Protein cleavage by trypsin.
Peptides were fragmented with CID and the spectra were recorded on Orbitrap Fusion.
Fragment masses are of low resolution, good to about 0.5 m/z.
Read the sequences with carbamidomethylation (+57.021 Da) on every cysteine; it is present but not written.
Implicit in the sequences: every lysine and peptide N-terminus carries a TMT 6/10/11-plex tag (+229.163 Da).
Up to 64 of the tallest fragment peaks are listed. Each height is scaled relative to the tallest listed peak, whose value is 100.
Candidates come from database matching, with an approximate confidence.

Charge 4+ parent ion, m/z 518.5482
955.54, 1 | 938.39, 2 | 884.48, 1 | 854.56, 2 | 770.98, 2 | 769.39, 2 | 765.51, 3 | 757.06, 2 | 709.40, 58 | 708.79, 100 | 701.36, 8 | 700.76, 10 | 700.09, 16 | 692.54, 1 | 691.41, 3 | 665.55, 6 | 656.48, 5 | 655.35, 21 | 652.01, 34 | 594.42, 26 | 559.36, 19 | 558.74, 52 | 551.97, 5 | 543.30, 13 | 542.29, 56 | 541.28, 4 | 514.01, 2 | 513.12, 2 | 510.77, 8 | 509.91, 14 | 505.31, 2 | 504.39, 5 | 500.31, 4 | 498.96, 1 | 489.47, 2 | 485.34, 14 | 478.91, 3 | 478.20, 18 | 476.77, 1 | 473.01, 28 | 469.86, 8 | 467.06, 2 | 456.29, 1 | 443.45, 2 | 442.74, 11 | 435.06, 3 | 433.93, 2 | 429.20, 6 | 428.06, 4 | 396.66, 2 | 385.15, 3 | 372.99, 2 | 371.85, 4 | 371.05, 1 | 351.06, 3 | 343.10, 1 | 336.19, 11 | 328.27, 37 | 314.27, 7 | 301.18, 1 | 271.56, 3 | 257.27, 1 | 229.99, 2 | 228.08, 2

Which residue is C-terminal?
Lysine, symbol K.

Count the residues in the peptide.
15 residues long.

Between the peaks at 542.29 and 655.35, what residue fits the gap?
The difference is 113.06, which corresponds to leucine or isoleucine (L/I), residue mass 113.08.

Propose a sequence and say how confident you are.
AQIINDAFNLASAHK - near certain

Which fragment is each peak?
y11 2+	708.79
b3	542.29
y8 2+	558.74
b4 2+	328.27
y10 2+	652.01
y11 3+	473.01
y9 2+	594.42
b4	655.35
b7 2+	478.20
y7 2+	485.34
b3 M+1	543.30
y4 2+	336.19
b6 2+	442.74
b11 2+	700.76
b2	429.20
b10 2+	665.55
b8 2+	551.97
y5 2+	371.85
y12 2+	765.51

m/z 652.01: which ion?
m/z 652.01, ion y10 2+, the last 10 residues (DAFNLASAHK), charge 2+.

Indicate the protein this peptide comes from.
Aminopeptidase N (ANPEP, P15144), residues 659 to 673.